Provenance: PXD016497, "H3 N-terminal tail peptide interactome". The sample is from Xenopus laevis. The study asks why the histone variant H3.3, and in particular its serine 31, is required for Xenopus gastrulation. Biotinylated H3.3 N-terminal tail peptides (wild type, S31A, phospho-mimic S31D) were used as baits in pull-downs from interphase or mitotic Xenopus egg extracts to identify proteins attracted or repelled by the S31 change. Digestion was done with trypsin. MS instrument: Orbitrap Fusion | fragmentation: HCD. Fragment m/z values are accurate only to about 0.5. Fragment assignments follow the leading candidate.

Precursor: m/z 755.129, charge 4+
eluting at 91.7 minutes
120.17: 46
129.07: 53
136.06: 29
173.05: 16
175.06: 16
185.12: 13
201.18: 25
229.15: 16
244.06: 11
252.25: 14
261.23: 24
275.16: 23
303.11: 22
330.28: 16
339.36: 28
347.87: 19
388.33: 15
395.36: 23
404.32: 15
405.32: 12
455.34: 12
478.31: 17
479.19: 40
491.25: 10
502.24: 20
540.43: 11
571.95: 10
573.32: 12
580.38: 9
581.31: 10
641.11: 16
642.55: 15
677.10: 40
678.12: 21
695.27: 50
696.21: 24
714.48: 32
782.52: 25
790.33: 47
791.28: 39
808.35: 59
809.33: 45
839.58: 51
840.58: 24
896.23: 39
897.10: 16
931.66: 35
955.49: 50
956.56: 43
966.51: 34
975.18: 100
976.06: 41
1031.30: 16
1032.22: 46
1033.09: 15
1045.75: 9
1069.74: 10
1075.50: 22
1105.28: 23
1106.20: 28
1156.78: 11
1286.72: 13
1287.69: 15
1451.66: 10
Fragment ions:
y2 275.16
y3 388.33
y4 502.24
y6 714.48
y11 1286.72
y14 2+ 839.58
y15 2+ 896.23
y16 2+ 931.66
y17 2+ 975.18
y18 2+ 1031.30
y19 2+ 1105.28
b4 479.19
b6 695.27
b7 808.35
b8 955.49
b8 2+ 478.31
b17 3+ 642.55
y1-H2O 129.07
y9-NH3 1075.50
b7-H2O 790.33
Imm-F 120.17
Imm-Y 136.06
b6 iso1 696.21
Interpretation: HNQVESIFLSAIDLYGHQFCPDNLKK with an M+1 precursor (likely) or HNQVESIFLSAIDLYGHQ[Deamidated]FCPDNLKK (unlikely)
A deamidated peptide is hard to tell from a heavier isotope of the unmodified one.
Protein: acetyl-CoA carboxylase (LOC108715603, A0A1L8HZX3) | Residues: 1200-1225 | Organism: Xenopus laevis | Neutral mass: 3016.487 Da (M+1 peak)